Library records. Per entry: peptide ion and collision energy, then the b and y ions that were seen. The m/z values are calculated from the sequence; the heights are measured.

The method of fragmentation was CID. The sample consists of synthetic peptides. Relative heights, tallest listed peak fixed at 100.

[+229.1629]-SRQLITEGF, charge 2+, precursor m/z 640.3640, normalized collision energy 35
223.108:3.0 y2
317.202:1.0 b1
352.150:1.0 y3
357.727:9.0 b4^2
414.269:16.0 b5^2
453.198:4.0 y4
464.793:19.0 b6^2
473.303:6.0 b2
529.314:100.0 b7^2
557.825:52.0 b8^2
566.282:11.0 y5
601.362:3.0 b3
714.446:8.0 b4
827.530:23.0 b5
928.578:7.0 b6
963.526:2.0 y8
1057.620:7.0 b7
1114.642:4.0 b8

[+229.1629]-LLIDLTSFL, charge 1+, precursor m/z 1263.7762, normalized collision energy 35
456.338:14.8 b2
569.422:18.0 b3
684.449:91.8 b4
797.533:41.0 b5
898.581:47.5 b6
921.529:1.6 y8
985.613:31.2 b7
1132.682:100.0 b8

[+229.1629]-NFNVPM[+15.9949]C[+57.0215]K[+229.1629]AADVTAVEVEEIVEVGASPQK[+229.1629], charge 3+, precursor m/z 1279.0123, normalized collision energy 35
376.276:4.1 y1
504.334:2.0 y2
601.387:59.2 y3
605.324:6.1 b3
688.419:36.7 y4
704.393:10.2 b4
733.388:4.1 b8^2
757.917:2.0 y12^2
759.456:26.5 y5
804.426:4.1 b10^2
816.478:91.8 y6
861.939:24.5 b11^2
911.473:4.1 b12^2
915.546:34.7 y7
957.025:6.1 y16^2
997.516:4.1 b14^2
1044.589:30.6 y8
1047.050:16.3 b15^2
1108.512:4.1 b7
1111.571:14.3 b16^2
1114.597:6.1 y19^2
1143.657:28.6 y9
1150.115:4.1 y20^2
1185.634:2.0 y21^2
1225.627:36.7 b18^2
1256.741:18.4 y10
1290.148:4.1 b19^2
1346.690:61.2 b20^2
1364.263:4.1 y22^2
1385.784:8.2 y11
1396.224:53.1 b21^2
1460.745:77.5 b22^2
1510.280:100.0 b23^2
1514.826:8.2 y12
1517.796:2.0 y24^2
1536.807:4.1 b9
1538.790:42.8 b24^2
1566.322:6.1 y25^2
1607.844:4.1 b10
1613.895:6.1 y13
1615.856:6.1 y26^2
1617.825:73.5 b26^2
1722.871:6.1 b11
1742.937:6.1 y14
1842.006:8.2 y15

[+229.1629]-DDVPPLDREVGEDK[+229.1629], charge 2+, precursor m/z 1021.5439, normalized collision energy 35
345.197:6.0 b1
376.276:24.0 y1
460.224:35.0 b2
491.303:6.0 y2
531.293:9.0 y7^2
559.292:16.0 b3
620.345:1.0 y3
656.345:2.0 b4
677.367:5.0 y4
693.875:3.0 y10^2
742.401:27.0 y11^2
776.435:9.0 y5
791.936:100.0 y12^2
833.910:40.0 b13^2
849.449:53.0 y13^2
866.482:2.0 b6
905.478:5.0 y6
981.509:33.0 b7
1061.579:33.0 y7
1137.610:2.0 b8
1176.606:2.0 y8
1266.653:2.0 b9
1289.690:1.0 y9
1365.721:2.0 b10
1386.743:3.0 y10
1422.743:1.0 b11
1483.795:18.0 y11
1551.785:4.0 b12
1582.864:11.0 y12
1666.812:26.0 b13
1697.891:3.0 y13

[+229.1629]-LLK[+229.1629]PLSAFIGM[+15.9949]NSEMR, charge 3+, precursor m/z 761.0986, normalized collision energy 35
306.159:26.0 y2
343.254:7.0 b1
407.302:54.0 b3^2
435.202:2.0 y3
455.828:4.0 b4^2
456.338:8.0 b2
477.213:2.0 y8^2
512.370:18.0 b5^2
522.234:3.0 y4
550.747:2.0 y9^2
555.886:26.0 b6^2
586.265:2.0 y10^2
591.405:46.0 b7^2
629.781:2.0 y11^2
636.277:7.0 y5
664.939:100.0 b8^2
686.323:2.0 y12^2
721.481:49.0 b9^2
734.850:23.0 y13^2
749.992:17.0 b10^2
783.312:5.0 y6
813.596:8.0 b3
823.509:4.0 b11^2
840.334:23.0 y7
880.531:12.0 b12^2
910.649:2.0 b4
913.479:9.0 y14^2
924.047:9.0 b13^2
953.418:11.0 y8
970.021:7.0 y15^2
988.568:43.0 b14^2
1023.733:1.0 b5
1054.088:13.0 b15^2
1100.486:10.0 y9
1110.765:1.0 b6
1171.523:7.0 y10
1181.802:4.0 b7
1258.555:5.0 y11
1328.871:2.0 b8
1371.640:2.0 y12
1441.955:1.0 b9
1468.692:6.0 y13

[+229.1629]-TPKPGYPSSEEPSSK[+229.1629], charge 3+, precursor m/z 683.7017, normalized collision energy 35
275.674:2.0 y3^2
324.200:18.0 y4^2
331.218:3.0 b1
355.724:3.0 b5^2
376.276:9.0 y1
388.721:2.0 y5^2
428.271:5.0 b2
437.255:15.0 b6^2
453.243:1.0 y6^2
463.308:8.0 y2
485.782:6.0 b7^2
496.759:1.0 y7^2
529.298:9.0 b8^2
540.275:2.0 y8^2
550.340:9.0 y3
556.366:27.0 b3
572.814:5.0 b9^2
588.801:31.0 y9^2
637.335:24.0 b10^2
647.393:100.0 y4
653.418:17.0 b4
670.333:9.0 y10^2
701.856:58.0 b11^2
710.440:3.0 b5
747.370:38.0 y12^2
750.383:8.0 b12^2
776.435:14.0 y5
793.899:4.0 b13^2
837.415:5.0 b14^2
859.944:9.0 y14^2
873.503:29.0 b6
905.478:5.0 y6
970.556:1.0 b7
992.510:6.0 y7
1057.588:1.0 b8
1079.542:3.0 y8
1144.620:2.0 b9
1176.595:9.0 y9
1273.663:2.0 b10
1402.705:5.0 b11

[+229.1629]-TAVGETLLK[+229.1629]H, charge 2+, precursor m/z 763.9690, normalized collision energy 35
331.218:4.0 b1
402.255:9.0 b2
501.323:8.0 b3
513.335:7.0 y2
513.811:2.0 y7^2
558.345:3.0 b4
626.419:5.0 y3
686.434:100.0 b9^2
687.387:11.0 b5
739.503:3.0 y4
788.435:4.0 b6
840.550:7.0 y5
901.519:7.0 b7
969.593:2.0 y6
1014.603:9.0 b8
1026.615:14.0 y7
1125.683:6.0 y8
1196.720:5.0 y9
1371.861:8.0 b9

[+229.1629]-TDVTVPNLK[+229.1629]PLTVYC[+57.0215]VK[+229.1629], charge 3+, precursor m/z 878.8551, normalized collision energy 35
331.218:4.0 b1
376.276:18.0 y1
446.245:35.0 b2
475.344:6.0 y2
545.313:13.0 b3
604.849:1.0 y8^2
635.375:14.0 y3
646.361:23.0 b4
713.937:100.0 b9^2
745.429:49.0 b5
762.464:5.0 b10^2
783.478:13.0 y9^2
798.438:33.0 y4
819.006:11.0 b11^2
840.020:5.0 y10^2
842.482:4.0 b6
897.507:16.0 y5
919.064:20.0 b13^2
945.568:64.0 y12^2
956.525:7.0 b7
995.102:10.0 y13^2
998.554:19.0 y6
1000.595:15.0 b14^2
1045.626:10.0 y14^2
1069.609:7.0 b8
1080.611:12.0 b15^2
1095.160:54.0 y15^2
1111.638:3.0 y7
1130.145:8.0 b16^2
1152.674:13.0 y16^2
1208.691:98.0 y8
1426.867:5.0 b9
1565.949:3.0 y9
1890.129:3.0 y12

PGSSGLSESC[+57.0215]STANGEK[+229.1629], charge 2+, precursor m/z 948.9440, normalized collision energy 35
376.276:31.9 y1
386.167:5.8 b5
499.251:11.6 b6
505.318:10.1 y2
548.269:2.9 y8^2
562.340:44.9 y3
586.283:8.7 b7
591.785:5.8 y9^2
656.306:4.3 y10^2
676.383:44.9 y4
715.326:15.9 b8
747.420:43.5 y5
756.364:5.8 y12^2
784.875:10.1 y13^2
802.358:14.5 b9
828.391:17.4 y14^2
848.468:49.3 y6
871.907:23.2 y15^2
900.418:43.5 y16^2
935.500:46.4 y7
962.388:8.7 b10
1049.420:7.2 b11
1095.530:40.6 y8
1150.468:8.7 b12
1182.562:100.0 y9
1221.505:8.7 b13
1311.605:47.8 y10
1335.548:30.4 b14
1392.570:2.9 b15
1398.637:69.6 y11
1511.721:7.2 y12
1521.612:14.5 b16
1568.742:14.5 y13
1742.806:2.9 y15
1799.828:2.9 y16

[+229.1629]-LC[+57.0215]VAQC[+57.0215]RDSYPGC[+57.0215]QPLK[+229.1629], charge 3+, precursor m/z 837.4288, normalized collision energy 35
343.254:2.0 b1
376.276:11.0 y1
489.360:2.0 y2
503.285:4.0 b2
514.792:6.0 y7^2
559.294:2.0 b7^2
586.413:16.0 y3
602.353:4.0 b3
616.807:18.0 b8^2
639.839:1.0 y9^2
660.324:4.0 b9^2
673.390:3.0 b4
697.353:3.0 y10^2
714.471:3.0 y4
741.855:6.0 b10^2
775.403:5.0 y11^2
790.382:3.0 b11^2
801.449:100.0 b5
818.892:7.0 b12^2
855.419:3.0 y12^2
874.502:2.0 y5
898.908:5.0 b13^2
919.448:2.0 y13^2
931.523:3.0 y6
954.967:7.0 y14^2
961.480:2.0 b6
962.937:10.0 b14^2
1004.501:4.0 y15^2
1011.463:3.0 b15^2
1028.576:11.0 y7
1068.005:8.0 b16^2
1084.516:13.0 y16^2
1191.639:2.0 y8
1232.608:1.0 b8
1278.671:6.0 y9
1393.698:1.0 y10
1482.703:4.0 b10

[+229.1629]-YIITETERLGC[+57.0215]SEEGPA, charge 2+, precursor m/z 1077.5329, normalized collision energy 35
373.172:1.0 y4
393.234:18.0 b1
506.318:21.0 b2
589.246:2.0 y6
602.767:2.0 y11^2
618.345:4.0 b8^2
619.402:18.0 b3
674.887:2.0 b9^2
703.398:2.0 b10^2
720.449:9.0 b4
749.277:3.0 y7
783.413:5.0 b11^2
806.299:4.0 y8
824.878:3.0 y15^2
826.929:5.0 b12^2
849.492:16.0 b5
881.420:3.0 y16^2
891.451:29.0 b13^2
919.383:12.0 y9
950.540:10.0 b6
955.972:100.0 b14^2
984.483:44.0 b15^2
1033.009:13.0 b16^2
1079.582:1.0 b7
1204.526:5.0 y11
1235.683:11.0 b8
1305.574:26.0 y12
1348.767:12.0 b9
1405.789:7.0 b10
1434.617:10.0 y13
1535.664:33.0 y14
1565.819:3.0 b11
1648.748:26.0 y15
1652.852:2.0 b12
1761.832:20.0 y16
1781.894:3.0 b13
1910.937:3.0 b14
1967.958:4.0 b15

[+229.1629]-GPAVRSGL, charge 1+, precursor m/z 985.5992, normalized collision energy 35
287.192:8.0 b1
384.244:3.4 b2
432.257:11.5 y4
455.282:52.9 b3
531.325:11.5 y5
554.350:98.8 b4
602.362:3.4 y6
699.415:34.5 y7
710.451:100.0 b5
797.483:32.2 b6
854.505:55.2 b7

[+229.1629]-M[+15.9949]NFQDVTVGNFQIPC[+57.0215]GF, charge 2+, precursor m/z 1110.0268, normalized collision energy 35
383.138:4.0 y3
480.191:99.0 y4
593.275:10.0 y5
638.317:4.0 b3
721.334:4.0 y6
766.376:3.0 b4
868.402:8.0 y7
881.402:5.0 b5
980.471:39.0 b6
982.445:8.0 y8
1039.467:58.0 y9
1081.519:16.0 b7
1138.535:6.0 y10
1180.587:65.0 b8
1237.608:5.0 b9
1239.583:23.0 y11
1338.651:2.0 y12
1351.651:7.0 b10
1453.678:2.0 y13
1498.720:7.0 b11
1626.778:8.0 b12
1739.862:100.0 b13

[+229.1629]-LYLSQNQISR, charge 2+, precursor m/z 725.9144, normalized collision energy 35
262.151:3.0 y2
343.254:51.0 b1
375.235:4.0 y3
473.259:2.0 y8^2
503.294:5.0 y4
506.318:54.0 b2
554.791:1.0 y9^2
617.337:13.0 y5
619.402:56.0 b3
706.434:21.0 b4
745.395:10.0 y6
832.427:59.0 y7
834.492:22.0 b5
945.511:54.0 y8
948.535:13.0 b6
1076.594:27.0 b7
1108.575:100.0 y9
1189.678:16.0 b8
1276.710:17.0 b9